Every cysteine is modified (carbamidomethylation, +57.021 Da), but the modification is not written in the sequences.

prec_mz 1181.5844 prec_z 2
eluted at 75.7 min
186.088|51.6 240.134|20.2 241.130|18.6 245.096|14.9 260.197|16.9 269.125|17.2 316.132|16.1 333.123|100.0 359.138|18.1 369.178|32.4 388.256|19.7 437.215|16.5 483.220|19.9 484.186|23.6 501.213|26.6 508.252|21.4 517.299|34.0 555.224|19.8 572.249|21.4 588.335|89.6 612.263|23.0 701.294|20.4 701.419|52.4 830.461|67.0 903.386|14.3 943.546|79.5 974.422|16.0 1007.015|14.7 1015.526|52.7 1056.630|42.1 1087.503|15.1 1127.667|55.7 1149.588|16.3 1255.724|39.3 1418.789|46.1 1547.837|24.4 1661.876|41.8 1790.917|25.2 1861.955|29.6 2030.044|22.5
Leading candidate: ANM(ox)PAAENEYQAIIEIAEQIK [99%]
Modified residues: oxidation on M3
Elemental formula: C102H164N26O36S
Calculated monoisotopic mass: 2361.1522 Da
Precursor error: +0.9 ppm
Matched intensity: 95%
Bond coverage: 17 of 20
Source protein: Alpha-actinin-1-like (LOC116297027, A0A6P8HXB0)
Neutral mass: 2361.154 Da
Assigned peaks: y2 (260.197) | y3 (388.256) | y4 (517.299) | y5 (588.335) | y6 (701.419) | y7 (830.461) | y8 (943.546) | y9 (1056.630) | y10 (1127.667) | y11 (1255.724) | y12 (1418.789) | y13 (1547.837) | y14 (1661.876) | y15 (1790.917) | y16 (1861.955) | y18 (2030.044) | y18^2 (1015.526) | b2 (186.088) | b3 (333.123) | b5 (501.213) | b6 (572.249) | b7 (701.294) | y18-NH3^2 (1007.015) | b3-CH4SO (269.125) | b5-CH4SO (437.215) | b5-NH3 (484.186) | b6-CH4SO (508.252) | b6-NH3 (555.224) | precursor-CH4SO^2 (1149.588) | internal PAA (240.134) | internal M(ox)P (245.096) | internal M(ox)PA (316.132) | internal NM(ox)P (359.138) | internal PAAE (369.178) | internal PAAEN (483.220) | internal PAAENE (612.263)

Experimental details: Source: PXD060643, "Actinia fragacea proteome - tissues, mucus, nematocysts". organism=Actinia fragacea. The enzyme used for digestion was trypsin. Fragmentation: HCD; instrument: Q Exactive HF.